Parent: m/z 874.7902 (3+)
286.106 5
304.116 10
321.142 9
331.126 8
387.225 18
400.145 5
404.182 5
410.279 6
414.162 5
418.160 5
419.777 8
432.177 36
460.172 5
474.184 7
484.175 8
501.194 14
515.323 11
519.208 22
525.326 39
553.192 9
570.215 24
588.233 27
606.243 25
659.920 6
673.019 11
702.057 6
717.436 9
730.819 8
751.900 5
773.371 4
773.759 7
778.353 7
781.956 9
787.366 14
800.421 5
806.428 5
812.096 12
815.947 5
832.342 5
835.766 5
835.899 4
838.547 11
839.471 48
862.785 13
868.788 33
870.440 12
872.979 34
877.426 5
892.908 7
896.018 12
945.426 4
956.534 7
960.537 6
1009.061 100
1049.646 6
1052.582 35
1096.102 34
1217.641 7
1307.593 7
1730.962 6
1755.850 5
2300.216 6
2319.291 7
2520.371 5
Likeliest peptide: TSDQSSPEIDEDRIPNPLLKPALS, almost certain
Chemical formula: C112H184N30O42 | Precursor error: +11.6 ppm | Backbone bonds with an ion: 16 of 23 | Protein match: Protein phosphatase 1 regulatory subunit 1A (Cadr_000016723, A0A5N4DEY8) | Species: Camelus dromedarius
Fragment annotation:
387.225,y4
515.323,y5
838.547,y8
419.777,y8^2
1049.646,y10
525.326,y10^2
659.920,y12^2
717.436,y13^2
781.956,y14^2
839.471,y15^2
896.018,y16^2
960.537,y17^2
1009.061,y18^2
1052.582,y19^2
1096.102,y20^2
773.759,y21^3
1217.641,y22^2
812.096,y22^3
304.116,b3
432.177,b4
519.208,b5
606.243,b6
832.342,b8
945.426,b9
730.819,b13^2
787.366,b14^2
892.908,b16^2
286.106,b3-H2O
414.162,b4-H2O
501.194,b5-H2O
588.233,b6-H2O
778.353,b14-H2O^2
404.182,a4
868.788,p-H2O^3
331.126,internal SDQ
410.279,internal LKPA
418.160,internal SDQS

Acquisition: In terms of species, the sample is from Camelus dromedarius. Experimental condition: run type: fraction series; material: supraoptic nucleus; setting: summer; extract: aqueous 2,5-dihydroxybenzoic acid extract, C18 HPLC fraction. Protease: none. Data acquired on impact HD.